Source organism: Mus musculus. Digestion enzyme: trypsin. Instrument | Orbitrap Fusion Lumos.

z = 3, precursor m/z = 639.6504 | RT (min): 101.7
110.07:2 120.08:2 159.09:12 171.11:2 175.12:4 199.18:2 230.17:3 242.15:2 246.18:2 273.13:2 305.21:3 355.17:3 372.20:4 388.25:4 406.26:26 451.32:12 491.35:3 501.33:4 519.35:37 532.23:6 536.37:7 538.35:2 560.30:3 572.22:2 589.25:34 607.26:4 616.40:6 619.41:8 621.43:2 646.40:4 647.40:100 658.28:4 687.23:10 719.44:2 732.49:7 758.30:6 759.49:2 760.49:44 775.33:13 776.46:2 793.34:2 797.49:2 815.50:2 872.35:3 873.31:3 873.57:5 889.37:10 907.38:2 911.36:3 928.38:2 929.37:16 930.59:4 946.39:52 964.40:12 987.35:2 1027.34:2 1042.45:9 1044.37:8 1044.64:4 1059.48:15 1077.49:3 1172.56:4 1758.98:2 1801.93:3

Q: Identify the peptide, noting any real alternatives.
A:
  [+304.2071]-TIQIIGNWGC[+57.0215]QS[+79.9663]R (0.99)

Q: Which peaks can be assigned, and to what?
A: 175.12 y1 +R, 687.23 y5, 873.31 y6 +W, 987.35 y7 +N, 1044.37 y8 +G, 406.26 b1 +[+304.2071]-T, 519.35 b2 +I, 647.40 b3 +Q, 760.49 b4 +I, 873.57 b5 +I, 930.59 b6 +G, 1044.64 b7 +N, 372.20 y3-H3PO4, 532.23 y4-H3PO4, 589.25 y5-H3PO4, 775.33 y6-H3PO4, 889.37 y7-H3PO4, 946.39 y8-H3PO4, 1027.34 y8-NH3, 1059.48 y9-H3PO4, 1172.56 y10-H3PO4, 501.33 b2-H2O, 491.35 a2, 619.41 a3, 732.49 a4, 171.11 int(IG), 242.15 int(IQ), 159.09 imm(W), 305.21 tag ion